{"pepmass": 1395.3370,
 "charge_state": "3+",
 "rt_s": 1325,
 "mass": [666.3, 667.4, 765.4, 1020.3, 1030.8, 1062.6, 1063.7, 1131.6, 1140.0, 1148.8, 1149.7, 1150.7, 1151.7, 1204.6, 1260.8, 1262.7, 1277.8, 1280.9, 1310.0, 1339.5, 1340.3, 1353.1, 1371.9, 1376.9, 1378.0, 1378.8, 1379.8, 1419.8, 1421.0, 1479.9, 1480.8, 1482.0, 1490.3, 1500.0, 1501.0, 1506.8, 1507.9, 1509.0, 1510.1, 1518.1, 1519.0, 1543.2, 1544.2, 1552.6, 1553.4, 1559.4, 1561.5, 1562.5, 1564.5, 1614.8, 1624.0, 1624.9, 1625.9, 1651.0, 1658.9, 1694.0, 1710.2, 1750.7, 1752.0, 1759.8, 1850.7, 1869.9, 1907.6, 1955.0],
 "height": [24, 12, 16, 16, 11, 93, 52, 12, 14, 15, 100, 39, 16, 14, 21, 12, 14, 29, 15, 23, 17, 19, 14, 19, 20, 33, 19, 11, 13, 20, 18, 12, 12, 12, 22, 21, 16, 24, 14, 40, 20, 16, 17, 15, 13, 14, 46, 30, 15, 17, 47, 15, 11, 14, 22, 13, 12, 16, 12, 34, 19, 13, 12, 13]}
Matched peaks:
- 666.3: y_5
- 765.4: y_6 +V
- 1062.6: y_9 +PSL
- 1149.7: y_10 +S
- 1277.8: y_11 +Q
- 1378.8: y_12 +T
- 1479.9: y_13 +T
- 1624.0: y_15 +GS
- 1869.9: y_17 +DM
- 1339.5: y_25++
- 1559.4: y_29++
- 1658.9: y_31++ +AQ
- 1850.7: y_35++
- 1955.0: b_20
- 1353.1: b_27++
- 1518.1: b_30++ +TTQ
- 1561.5: b_31++ +S
- 1710.2: b_34++ +PSL
- 1759.8: b_35++ +V
- 1260.8: y_11-NH3
- 1063.7: y_9 isotope
- 1150.7: y_10 isotope
- 1379.8: y_12 isotope
- 1480.8: y_13 isotope
- 1624.9: y_15 isotope
Best hit: TAQALAQLAAQHSQ(deam)SGSTTTSSWDMGSTTQSPSLVQYDLK
Confidence: very low
Other contenders: TAQALAQLAAQ(deam)HSQSGSTTTSSWDMGSTTQSPSLVQYDLK, very low
Positional isomers that this scan does not fully resolve.
Observed mass: 4182.989 Da

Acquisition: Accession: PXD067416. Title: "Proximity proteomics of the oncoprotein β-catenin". The sample was obtained from Homo sapiens. Experimental condition: strain: HEK293T; material: cells, streptavidin pull-down of biotinylated proteins; treatment: biotin; dose: 50 µM biotin; time: 18 h biotin labelling; medium: DMEM with 10% fetal bovine serum. Digestion: trypsin. The fragmentation method was CID, and the measurements were made on LTQ Orbitrap Velos. Fragments were measured at unit resolution, so match them within 0.5 m/z.